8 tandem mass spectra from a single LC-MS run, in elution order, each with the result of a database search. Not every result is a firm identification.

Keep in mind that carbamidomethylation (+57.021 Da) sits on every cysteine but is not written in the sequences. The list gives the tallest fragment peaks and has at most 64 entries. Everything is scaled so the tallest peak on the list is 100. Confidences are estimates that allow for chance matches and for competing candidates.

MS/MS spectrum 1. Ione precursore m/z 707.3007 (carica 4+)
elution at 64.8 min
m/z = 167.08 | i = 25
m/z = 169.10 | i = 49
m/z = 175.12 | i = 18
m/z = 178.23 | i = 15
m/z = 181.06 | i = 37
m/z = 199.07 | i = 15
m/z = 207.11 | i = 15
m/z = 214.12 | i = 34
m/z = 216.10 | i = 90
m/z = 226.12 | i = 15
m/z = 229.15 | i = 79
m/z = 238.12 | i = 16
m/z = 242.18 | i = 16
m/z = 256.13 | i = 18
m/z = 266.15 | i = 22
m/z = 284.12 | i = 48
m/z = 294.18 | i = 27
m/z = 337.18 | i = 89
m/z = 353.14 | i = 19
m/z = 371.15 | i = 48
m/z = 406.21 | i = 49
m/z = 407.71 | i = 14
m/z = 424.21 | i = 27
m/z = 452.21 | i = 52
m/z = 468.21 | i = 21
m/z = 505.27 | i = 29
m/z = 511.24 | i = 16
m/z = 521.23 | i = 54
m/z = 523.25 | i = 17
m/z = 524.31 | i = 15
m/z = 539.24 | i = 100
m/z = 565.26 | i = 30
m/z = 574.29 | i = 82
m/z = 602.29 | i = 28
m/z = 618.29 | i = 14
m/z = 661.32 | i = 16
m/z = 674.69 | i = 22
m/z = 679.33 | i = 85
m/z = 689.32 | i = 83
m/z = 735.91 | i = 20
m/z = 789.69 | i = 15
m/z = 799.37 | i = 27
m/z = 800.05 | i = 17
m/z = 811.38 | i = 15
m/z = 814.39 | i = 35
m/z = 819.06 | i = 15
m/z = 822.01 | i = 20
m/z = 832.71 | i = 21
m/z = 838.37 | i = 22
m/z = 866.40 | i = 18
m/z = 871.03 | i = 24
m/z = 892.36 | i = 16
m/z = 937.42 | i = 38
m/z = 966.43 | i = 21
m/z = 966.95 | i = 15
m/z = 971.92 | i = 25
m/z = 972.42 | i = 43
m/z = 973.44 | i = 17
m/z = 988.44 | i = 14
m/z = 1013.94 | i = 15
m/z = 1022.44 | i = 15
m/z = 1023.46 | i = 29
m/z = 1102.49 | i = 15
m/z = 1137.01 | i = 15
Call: SQFSESESRS(+79.97)PLEEESHSTWMFK isolated at M+1 - toss-up, 45% or SQFSESES(+79.97)RSPLEEESHSTWMFK isolated at M+1 - long shot, 10% or SQFS(+79.97)ESESRSPLEEESHSTWMFK isolated at M+1 - long shot, 5% or anything else - toss-up, 40%
Too few site-determining ions to place the modification firmly.
Marked peaks for the first candidate: {"294.18": "y(2)", "799.37": "y(6)", "1023.46": "y(8)", "972.42": "y(15)++", "216.10": "b(2)", "966.95": "y(16)-H3PO4++", "199.07": "b(2)-NH3"}

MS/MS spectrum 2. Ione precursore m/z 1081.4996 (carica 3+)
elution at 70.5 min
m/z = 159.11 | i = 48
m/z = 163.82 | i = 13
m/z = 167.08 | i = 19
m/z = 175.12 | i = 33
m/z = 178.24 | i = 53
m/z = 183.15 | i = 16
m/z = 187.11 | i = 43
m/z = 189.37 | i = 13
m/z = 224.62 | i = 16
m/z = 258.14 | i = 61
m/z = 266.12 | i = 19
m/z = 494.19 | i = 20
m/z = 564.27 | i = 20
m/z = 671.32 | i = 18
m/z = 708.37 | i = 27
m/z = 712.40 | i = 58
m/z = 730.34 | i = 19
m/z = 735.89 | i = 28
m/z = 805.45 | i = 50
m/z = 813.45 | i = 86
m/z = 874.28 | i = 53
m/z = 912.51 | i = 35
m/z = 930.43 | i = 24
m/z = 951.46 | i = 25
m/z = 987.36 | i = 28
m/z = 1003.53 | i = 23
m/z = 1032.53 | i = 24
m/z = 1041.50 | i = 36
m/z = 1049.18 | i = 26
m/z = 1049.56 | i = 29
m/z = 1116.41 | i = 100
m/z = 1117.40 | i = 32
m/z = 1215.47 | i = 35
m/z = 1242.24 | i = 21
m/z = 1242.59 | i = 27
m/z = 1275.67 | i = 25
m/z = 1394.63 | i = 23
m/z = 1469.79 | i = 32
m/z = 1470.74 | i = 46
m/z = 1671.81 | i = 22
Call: HQMSCDDIEVLSTGTPLQQES(+79.97)PELYRK isolated at M+1 - very likely, 90%
Marked peaks: {"805.45": "y(6)", "266.12": "b(2)", "874.28": "b(7)", "987.36": "b(8)", "494.19": "b(8)++", "1116.41": "b(9)", "1215.47": "b(10)", "1003.53": "y(8)-H3PO4", "1469.79": "y(12)-H3PO4"}

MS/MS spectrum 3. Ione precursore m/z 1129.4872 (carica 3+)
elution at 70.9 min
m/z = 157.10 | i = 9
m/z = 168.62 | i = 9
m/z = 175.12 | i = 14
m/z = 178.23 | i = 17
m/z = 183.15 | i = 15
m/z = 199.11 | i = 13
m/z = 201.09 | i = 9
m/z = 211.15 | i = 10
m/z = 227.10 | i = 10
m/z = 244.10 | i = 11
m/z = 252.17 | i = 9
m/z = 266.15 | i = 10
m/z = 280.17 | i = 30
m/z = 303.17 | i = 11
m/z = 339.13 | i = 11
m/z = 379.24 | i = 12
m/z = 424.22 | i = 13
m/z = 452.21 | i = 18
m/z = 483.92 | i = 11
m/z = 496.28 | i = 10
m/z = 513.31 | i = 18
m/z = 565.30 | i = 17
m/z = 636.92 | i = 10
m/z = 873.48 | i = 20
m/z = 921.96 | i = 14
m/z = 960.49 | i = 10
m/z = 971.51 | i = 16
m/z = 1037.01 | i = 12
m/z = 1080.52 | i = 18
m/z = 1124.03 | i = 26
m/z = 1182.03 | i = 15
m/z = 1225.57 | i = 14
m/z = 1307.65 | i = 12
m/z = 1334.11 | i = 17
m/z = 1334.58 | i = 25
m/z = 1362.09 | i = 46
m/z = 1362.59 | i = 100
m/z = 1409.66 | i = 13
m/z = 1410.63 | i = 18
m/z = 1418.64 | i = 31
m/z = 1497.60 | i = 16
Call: DGS(+79.97)PLLGGCSDSSGSLREEEGEDEESLPQLR isolated at M+1 - very likely, 90%
Marked peaks: {"175.12": "y(1)", "513.31": "y(4)", "971.51": "y(8)", "1037.01": "y(18)++", "1080.52": "y(19)++", "1124.03": "y(20)++", "1362.09": "y(25)++", "1418.64": "y(26)++", "496.28": "y(4)-NH3", "339.13": "b(4)-H3PO4", "452.21": "b(5)-H3PO4", "565.30": "b(6)-H3PO4", "1362.59": "y(25)++ isotope"}

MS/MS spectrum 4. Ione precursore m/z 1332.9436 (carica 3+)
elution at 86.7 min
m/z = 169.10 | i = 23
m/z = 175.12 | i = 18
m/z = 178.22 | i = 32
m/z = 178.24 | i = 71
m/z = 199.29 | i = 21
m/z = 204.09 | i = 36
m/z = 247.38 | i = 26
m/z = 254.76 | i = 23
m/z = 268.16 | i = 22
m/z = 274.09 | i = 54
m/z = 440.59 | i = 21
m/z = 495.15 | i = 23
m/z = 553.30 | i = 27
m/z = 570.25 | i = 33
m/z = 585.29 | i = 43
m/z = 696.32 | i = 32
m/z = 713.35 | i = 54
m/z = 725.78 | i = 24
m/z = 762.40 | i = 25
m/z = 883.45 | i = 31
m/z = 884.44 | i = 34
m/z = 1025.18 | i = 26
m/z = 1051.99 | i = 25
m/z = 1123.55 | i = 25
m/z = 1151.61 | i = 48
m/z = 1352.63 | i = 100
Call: GPSPLVTMTPAVPAVT(+79.97)PVDEESSDGEPDQEAVQSSTYK isolated at M+1 - toss-up, 40% or GPSPLVTMTPAVPAVTPVDEESS(+79.97)DGEPDQEAVQSSTYK isolated at M+1 - long shot, 10% or GPSPLVTMTPAVPAVTPVDEES(+79.97)SDGEPDQEAVQSSTYK isolated at M+1 - long shot, 10% or anything else - toss-up, 40%
Too few site-determining ions to place the modification firmly.
Marked peaks for the first candidate: {"585.29": "y(5)", "713.35": "y(6)", "883.45": "y(8)", "1352.63": "y(12)", "884.44": "b(9)", "1151.61": "b(12)", "696.32": "y(6)-NH3", "268.16": "internal PAV"}

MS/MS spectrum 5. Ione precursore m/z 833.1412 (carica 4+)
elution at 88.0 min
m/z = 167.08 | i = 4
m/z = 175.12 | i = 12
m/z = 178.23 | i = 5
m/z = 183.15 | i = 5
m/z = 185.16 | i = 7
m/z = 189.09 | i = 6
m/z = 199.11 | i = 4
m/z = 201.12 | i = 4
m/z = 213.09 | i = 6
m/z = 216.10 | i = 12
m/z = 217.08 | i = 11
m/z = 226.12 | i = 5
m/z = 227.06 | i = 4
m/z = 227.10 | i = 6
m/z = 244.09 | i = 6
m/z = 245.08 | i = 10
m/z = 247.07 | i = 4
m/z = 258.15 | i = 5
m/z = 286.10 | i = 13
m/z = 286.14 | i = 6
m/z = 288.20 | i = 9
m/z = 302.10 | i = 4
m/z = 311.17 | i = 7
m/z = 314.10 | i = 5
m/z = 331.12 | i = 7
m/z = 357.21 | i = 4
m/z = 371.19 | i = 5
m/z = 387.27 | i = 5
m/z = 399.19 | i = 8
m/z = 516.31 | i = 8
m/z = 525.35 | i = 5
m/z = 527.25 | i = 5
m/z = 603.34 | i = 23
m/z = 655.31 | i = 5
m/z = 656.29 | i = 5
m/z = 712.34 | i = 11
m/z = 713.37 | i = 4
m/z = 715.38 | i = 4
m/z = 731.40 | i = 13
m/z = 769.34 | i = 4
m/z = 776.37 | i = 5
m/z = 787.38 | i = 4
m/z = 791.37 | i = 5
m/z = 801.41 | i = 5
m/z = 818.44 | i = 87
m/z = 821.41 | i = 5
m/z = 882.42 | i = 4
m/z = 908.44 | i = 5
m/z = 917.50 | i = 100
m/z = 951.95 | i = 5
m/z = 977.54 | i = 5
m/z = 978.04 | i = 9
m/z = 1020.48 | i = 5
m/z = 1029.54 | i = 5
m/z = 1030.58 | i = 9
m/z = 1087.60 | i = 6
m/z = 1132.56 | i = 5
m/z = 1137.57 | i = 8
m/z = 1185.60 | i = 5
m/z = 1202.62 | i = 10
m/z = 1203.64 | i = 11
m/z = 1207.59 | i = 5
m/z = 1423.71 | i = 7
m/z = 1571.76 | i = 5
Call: SES(+79.97)LQQNLLHGYAFSQDENGIVSQSEVIR isolated at M+1 - very likely, 90% or S(+79.97)ESLQQNLLHGYAFSQDENGIVSQSEVIR isolated at M+1 - long shot, 10%
Too few site-determining ions to place the modification firmly.
Marked peaks for the first candidate: {"175.12": "y(1)", "288.20": "y(2)", "387.27": "y(3)", "516.31": "y(4)", "603.34": "y(5)", "731.40": "y(6)", "818.44": "y(7)", "917.50": "y(8)", "1030.58": "y(9)", "1087.60": "y(10)", "787.38": "y(14)++", "821.41": "y(22)+++", "217.08": "b(2)", "357.21": "y(6)-H2O++", "801.41": "y(7)-NH3", "286.10": "b(3)-H3PO4", "399.19": "b(4)-H3PO4", "527.25": "b(5)-H3PO4", "655.31": "b(6)-H3PO4", "769.34": "b(7)-H3PO4", "882.42": "b(8)-H3PO4", "1132.56": "b(10)-H3PO4", "1423.71": "b(13)-H3PO4", "712.34": "b(13)-H3PO4++", "189.09": "a(2)", "216.10": "internal SQ", "227.06": "internal DE-H2O", "244.09": "internal QD", "245.08": "internal DE", "331.12": "internal SQD"}

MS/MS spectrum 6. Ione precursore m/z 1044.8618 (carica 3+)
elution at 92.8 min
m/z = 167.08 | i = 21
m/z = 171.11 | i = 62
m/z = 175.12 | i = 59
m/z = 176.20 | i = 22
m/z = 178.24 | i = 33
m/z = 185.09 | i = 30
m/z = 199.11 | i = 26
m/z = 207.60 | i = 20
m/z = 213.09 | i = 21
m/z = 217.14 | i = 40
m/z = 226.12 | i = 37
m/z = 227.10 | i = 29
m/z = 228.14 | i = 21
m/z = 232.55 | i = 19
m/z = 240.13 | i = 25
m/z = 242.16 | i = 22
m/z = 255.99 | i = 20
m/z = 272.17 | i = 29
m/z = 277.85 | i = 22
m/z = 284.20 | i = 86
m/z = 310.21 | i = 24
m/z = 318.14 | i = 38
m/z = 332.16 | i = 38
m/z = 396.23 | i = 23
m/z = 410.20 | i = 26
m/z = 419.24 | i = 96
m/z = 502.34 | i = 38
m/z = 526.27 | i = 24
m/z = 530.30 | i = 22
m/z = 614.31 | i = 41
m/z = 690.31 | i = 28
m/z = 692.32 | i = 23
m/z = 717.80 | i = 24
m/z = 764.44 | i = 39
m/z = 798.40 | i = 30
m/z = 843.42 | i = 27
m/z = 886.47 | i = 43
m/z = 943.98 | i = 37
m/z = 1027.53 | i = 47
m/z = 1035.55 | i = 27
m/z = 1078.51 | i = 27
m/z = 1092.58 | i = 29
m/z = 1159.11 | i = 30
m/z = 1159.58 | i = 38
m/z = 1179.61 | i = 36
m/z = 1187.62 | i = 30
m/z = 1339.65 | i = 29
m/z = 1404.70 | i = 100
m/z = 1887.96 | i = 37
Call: AVLITYGPYAVNGKIS(+79.97)PQSNVDFDLTLR isolated at M+1 - likely, 75% or AVLIT(+79.97)YGPYAVN(+0.98)GKISPQSNVDFDLTLR - long shot, 10% or anything else - long shot, 15%
Marked peaks for the first candidate: {"175.12": "y(1)", "502.34": "y(4)", "764.44": "y(6)", "1092.58": "y(9)", "1179.61": "y(10)", "1404.70": "y(12)", "171.11": "b(2)", "284.20": "b(3)", "886.47": "y(16)-H3PO4++", "318.14": "internal YGP", "332.16": "internal PYA", "526.27": "internal PQSNV"}

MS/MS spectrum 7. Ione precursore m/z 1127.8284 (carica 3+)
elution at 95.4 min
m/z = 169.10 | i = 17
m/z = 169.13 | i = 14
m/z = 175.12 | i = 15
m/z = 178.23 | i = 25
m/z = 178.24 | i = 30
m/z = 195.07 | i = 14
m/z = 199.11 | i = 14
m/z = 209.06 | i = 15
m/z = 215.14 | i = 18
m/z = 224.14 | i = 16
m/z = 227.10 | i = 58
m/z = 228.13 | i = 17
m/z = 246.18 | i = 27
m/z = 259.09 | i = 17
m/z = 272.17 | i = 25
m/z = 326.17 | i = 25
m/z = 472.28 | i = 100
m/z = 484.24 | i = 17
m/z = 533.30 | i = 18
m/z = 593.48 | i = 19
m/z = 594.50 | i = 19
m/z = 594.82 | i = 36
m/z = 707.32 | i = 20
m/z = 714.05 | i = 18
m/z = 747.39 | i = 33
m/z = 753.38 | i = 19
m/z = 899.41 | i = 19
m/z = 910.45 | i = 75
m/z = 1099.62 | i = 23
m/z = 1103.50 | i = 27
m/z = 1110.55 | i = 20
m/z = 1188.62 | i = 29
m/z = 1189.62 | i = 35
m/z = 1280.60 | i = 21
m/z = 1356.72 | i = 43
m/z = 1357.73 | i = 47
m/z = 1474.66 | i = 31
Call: IGFPETAEEELEEIAS(+79.97)EN(+0.98)SDSIYSSTPEVK - long shot, 25% or IGFPETAEEELEEIASENS(+79.97)DSIYSSTPEVK isolated at M+1 - long shot, 15% or IGFPETAEEELEEIAS(+79.97)ENSDSIYSSTPEVK isolated at M+1 - long shot, 10% or IGFPETAEEELEEIASENSDS(+79.97)IYSSTPEVK isolated at M+1 - long shot, 5% or anything else - toss-up, 45%
Marked peaks for the first candidate: {"246.18": "y(2)", "472.28": "y(4)", "747.39": "y(7)", "910.45": "y(8)", "1110.55": "y(10)", "1103.50": "b(10)", "1474.66": "b(13)", "228.13": "y(4)-NH3++", "326.17": "internal PEV"}

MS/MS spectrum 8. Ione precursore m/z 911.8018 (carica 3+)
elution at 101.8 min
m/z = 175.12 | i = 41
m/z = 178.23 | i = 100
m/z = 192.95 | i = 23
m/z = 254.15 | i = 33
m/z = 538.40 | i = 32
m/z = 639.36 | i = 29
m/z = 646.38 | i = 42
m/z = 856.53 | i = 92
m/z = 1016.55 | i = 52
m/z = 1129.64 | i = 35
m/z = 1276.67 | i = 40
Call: EEIS(+79.97)PHLAVPGVFFICPLTGVTLR isolated at M+1 - toss-up, 60% or anything else - toss-up, 40%
Marked peaks: {"175.12": "y(1)", "646.38": "y(6)", "856.53": "y(8)", "1016.55": "y(9)", "1129.64": "y(10)", "254.15": "internal VPG"}

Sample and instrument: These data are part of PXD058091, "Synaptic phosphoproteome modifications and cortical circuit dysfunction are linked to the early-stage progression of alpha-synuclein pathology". The sample was sourced from Mus musculus. Sample details: strain: C57; material: sensorimotor cortex homogenate; treatment: alpha-synuclein preformed fibrils; time: 3 months post-injection; extract: phosphopeptide enrichment (PolyMAC). Proteolysis: trypsin. Mass spectrometer: Orbitrap Fusion Lumos. Fragmentation method: HCD.